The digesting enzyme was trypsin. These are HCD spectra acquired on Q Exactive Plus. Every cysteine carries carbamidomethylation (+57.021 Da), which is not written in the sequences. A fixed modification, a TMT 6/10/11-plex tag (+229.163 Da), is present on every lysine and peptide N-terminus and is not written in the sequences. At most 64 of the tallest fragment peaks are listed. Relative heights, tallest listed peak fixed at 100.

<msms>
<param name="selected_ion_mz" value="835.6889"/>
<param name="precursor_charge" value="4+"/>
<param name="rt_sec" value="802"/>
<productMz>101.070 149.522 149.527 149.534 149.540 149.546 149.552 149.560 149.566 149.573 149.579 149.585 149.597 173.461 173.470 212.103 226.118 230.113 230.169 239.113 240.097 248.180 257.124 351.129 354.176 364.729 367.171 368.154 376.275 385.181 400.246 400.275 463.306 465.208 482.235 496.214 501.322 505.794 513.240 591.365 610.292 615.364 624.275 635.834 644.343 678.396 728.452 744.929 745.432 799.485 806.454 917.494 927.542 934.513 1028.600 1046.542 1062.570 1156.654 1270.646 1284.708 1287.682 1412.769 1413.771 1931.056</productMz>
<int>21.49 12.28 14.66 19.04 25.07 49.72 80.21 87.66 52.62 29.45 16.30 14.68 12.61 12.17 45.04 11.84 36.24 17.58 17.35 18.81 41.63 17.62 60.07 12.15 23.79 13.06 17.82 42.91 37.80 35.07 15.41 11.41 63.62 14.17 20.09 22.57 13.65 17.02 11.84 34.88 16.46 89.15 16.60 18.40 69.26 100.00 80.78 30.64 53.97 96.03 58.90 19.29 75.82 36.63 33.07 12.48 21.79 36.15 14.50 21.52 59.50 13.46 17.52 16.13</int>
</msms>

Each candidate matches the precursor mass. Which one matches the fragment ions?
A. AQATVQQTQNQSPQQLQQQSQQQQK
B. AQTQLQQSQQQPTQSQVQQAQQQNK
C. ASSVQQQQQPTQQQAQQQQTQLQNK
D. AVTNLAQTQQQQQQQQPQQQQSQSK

It's D: AVTNLAQTQQQQQQQQPQQQQSQSK. How many b and y ions does each candidate match? 1 for A, 1 for B, 1 for C and 19 for D.

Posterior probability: 99%
Explained peaks: 376.275: y1 | 463.306: y2 | 591.365: y3 | 678.396: y4 | 806.454: y5 | 934.513: y6 | 1062.570: y7 | 1287.682: y9 | 644.343: y9++ | 400.275: b2 | 501.322: b3 | 615.364: b4 | 728.452: b5 | 799.485: b6 | 927.542: b7 | 1028.600: b8 | 1156.654: b9 | 1284.708: b10 | 1412.769: b11 | 917.494: y6-NH3 | 1270.646: y9-NH3 | 635.834: y9-NH3++ | 212.103: internal QT-H2O | 226.118: internal QP | 230.113: internal QT | 257.124: internal QQ | 354.176: internal QQP | 385.181: internal QQQ | 482.235: internal QQQP | 513.240: internal QQQQ | 610.292: internal PQQQQ | 101.070: Q immonium | 230.169: cleaved tag | 1413.771: b11 isotope